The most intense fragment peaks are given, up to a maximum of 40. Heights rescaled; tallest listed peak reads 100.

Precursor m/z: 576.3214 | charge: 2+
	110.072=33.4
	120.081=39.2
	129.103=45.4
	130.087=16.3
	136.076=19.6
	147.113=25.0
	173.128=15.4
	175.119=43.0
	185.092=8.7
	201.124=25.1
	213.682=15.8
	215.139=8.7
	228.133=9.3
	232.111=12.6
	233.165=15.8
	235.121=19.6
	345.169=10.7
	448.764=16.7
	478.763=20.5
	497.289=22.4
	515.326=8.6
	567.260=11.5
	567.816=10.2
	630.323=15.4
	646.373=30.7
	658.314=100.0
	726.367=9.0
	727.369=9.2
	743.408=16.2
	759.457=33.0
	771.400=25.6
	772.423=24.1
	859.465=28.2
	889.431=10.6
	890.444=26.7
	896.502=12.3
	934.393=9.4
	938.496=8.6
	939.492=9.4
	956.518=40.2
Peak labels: 175.119 [y(1) +R]; 515.326 [y(5)]; 646.373 [y(6) +M]; 759.457 [y(7) +L]; 448.764 [y(8)^2+ +H]; 497.289 [y(9)^2+ +P]; 228.133 [a(3)]; 567.816 [prec-17^2+]; 110.072 [immonium H]
First choice: GTPHLMVIAGR, probability 99%
Modifications: none; Precursor mass error: +0.1 ppm; Matched intensity: 24%; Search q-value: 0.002; From protein: Glucose transporter 2 (slc2a2, Q102R8)

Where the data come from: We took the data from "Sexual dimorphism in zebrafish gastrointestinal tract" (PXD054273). The sample derives from Danio rerio. Recorded for this sample: material: gastrointestinal tract. The peptides result from digestion with trypsin. Acquisition details: instrument Q Exactive HF, fragmentation HCD.